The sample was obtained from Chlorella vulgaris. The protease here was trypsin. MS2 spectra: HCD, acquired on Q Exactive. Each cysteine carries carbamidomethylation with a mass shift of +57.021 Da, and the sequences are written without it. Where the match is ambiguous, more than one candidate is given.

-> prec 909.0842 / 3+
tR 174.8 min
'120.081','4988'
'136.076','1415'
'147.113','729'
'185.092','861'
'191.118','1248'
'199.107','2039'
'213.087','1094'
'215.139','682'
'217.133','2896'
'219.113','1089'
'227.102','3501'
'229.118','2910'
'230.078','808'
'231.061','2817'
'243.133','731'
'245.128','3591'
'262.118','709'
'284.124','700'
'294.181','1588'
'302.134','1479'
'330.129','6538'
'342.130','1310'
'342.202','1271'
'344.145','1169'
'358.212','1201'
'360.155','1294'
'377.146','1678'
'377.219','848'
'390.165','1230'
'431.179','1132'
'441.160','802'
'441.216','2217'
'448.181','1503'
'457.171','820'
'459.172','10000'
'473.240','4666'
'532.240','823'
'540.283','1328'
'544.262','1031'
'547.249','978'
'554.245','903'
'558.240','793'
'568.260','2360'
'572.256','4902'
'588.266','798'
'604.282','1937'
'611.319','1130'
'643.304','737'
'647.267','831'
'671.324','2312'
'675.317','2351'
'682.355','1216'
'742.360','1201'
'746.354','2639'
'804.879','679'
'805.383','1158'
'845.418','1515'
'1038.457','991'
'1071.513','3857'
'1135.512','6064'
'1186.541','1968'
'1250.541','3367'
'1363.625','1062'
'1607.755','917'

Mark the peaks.
mz,ion
147.113,y1
294.181,y2
441.216,y3
604.282,y4
675.317,y5
746.354,y6
1038.457,y8
1135.512,y9
568.260,y9++
1250.541,y10
1363.625,y11
1607.755,y13
231.061,b2
330.129,b3
459.172,b4
572.256,b5
671.324,b6
742.360,b7
377.219,y3-CH4SO
540.283,y4-CH4SO
611.319,y5-CH4SO
682.355,y6-CH4SO
845.418,y7-CH4SO
1071.513,y9-CH4SO
1186.541,y10-CH4SO
441.160,b4-H2O
554.245,b5-H2O
302.134,a3
431.179,a4
544.262,a5
185.092,DP-CO internal
191.118,AF-CO internal
199.107,PE-CO internal
213.087,DP internal
215.139,EI-CO internal
217.133,PF-CO internal
219.113,AF internal
227.102,PE internal
229.118,VE internal
230.078,ND internal
243.133,EI internal
245.128,PF internal
262.118,FN internal
342.130,DPE internal
342.202,VEI internal
344.145,DVE internal
358.212,PFI internal
360.155,DPF internal
377.146,FND internal
390.165,PEY internal
448.181,AFND internal
473.240,DPFI internal
532.240,PEYAA internal
120.081,imm F
136.076,imm Y

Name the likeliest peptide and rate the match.
DDVEIVAFNDPFIDPEYAAYM[Oxidation]FK
Match confidence: 0.99
Alternative assignments: -

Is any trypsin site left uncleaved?
The peptide contains none.

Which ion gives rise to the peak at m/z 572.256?
Peak at m/z 572.256, assigned b5: the first 5 residues (DDVEI), charge 1+.